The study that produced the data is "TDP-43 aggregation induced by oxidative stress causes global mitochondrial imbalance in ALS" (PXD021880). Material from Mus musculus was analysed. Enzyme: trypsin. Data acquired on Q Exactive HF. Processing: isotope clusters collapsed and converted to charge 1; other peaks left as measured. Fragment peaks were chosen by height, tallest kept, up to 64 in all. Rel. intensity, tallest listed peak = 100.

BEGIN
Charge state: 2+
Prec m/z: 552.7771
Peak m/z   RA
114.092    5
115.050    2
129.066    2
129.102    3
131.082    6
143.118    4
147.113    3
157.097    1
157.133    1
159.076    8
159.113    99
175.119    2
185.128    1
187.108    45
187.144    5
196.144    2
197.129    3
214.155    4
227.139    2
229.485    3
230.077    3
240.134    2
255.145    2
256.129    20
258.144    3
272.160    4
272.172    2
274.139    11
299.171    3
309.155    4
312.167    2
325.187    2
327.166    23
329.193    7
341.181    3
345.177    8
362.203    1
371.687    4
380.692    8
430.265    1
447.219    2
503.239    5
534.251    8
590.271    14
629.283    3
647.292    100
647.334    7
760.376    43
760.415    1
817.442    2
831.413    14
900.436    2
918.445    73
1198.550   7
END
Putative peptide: SVSALGSC[+71.0371]GPR
ID confidence: 90%
Also possible: none found
Modified residues: propionamide on C8
Formula: C44H77N15O16S
Calculated monoisotopic mass: 1103.5393 Da
Matched intensity: 86%
Bonds covered: 9 of 10
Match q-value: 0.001
Stretches of unproven order: S1-V2
Identified fragments:
mz,ion
647.29,y6
159.11,a2
918.45,y9
187.11,b2
760.38,y7
327.17,b4-H2O
256.13,b3-H2O
831.41,y8
590.27,y5
274.14,b3
345.18,b4
159.08,internal SA
380.69,y7++
329.19,y3
131.08,internal SA-CO
503.24,y4
272.16,internal SAL
371.69,y7-H2O++
258.14,internal VSA
629.28,y6-H2O
312.17,y3-NH3
272.17,y2
175.12,y1
255.15,y2-NH3
240.13,internal VSA-H2O
900.44,y9-H2O
185.13,internal AL
157.13,internal AL-CO